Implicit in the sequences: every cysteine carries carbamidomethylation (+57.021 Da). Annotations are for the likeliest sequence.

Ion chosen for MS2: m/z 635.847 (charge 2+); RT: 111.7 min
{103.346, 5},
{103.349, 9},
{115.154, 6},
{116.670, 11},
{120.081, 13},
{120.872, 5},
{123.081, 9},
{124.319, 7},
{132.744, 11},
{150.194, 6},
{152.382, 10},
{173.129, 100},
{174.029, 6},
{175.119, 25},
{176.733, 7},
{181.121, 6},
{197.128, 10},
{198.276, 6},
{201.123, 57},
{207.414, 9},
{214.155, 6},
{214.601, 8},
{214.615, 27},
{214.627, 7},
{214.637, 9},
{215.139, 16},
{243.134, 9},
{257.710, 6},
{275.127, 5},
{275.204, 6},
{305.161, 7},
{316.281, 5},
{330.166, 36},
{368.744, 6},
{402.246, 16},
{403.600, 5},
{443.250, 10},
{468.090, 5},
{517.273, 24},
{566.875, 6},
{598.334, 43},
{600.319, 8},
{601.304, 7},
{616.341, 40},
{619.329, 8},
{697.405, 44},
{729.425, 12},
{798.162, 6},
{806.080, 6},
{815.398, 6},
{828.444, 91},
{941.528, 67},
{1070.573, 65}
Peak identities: {"Imm-F": 120.081, "a2": 173.129, "y1": 175.119, "b2": 201.123, "internal LE-CO": 215.139, "internal LE": 243.134, "y2-NH3": 305.161, "b3": 330.166, "b4": 443.250, "y4": 598.334, "y5": 697.405, "y6": 828.444, "y7": 941.528, "y8": 1070.573}
Top hit: SLEIMVYLFR [confident, 99%]
Mods: none
Share of listed intensity explained: 62%
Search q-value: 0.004
Neutral mass: 1269.679 Da
Order not shown by the fragments: S1-L2, Y7-F9

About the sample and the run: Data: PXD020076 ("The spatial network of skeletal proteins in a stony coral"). Sample species: Stylophora pistillata. The sample: material: skeleton (cleaned skeletal powder); treatment: BS3 cross-linking; extract: EDTA-soluble skeletal organic matrix. Enzymatic digestion was performed using trypsin. Instrument used: Q Exactive HF.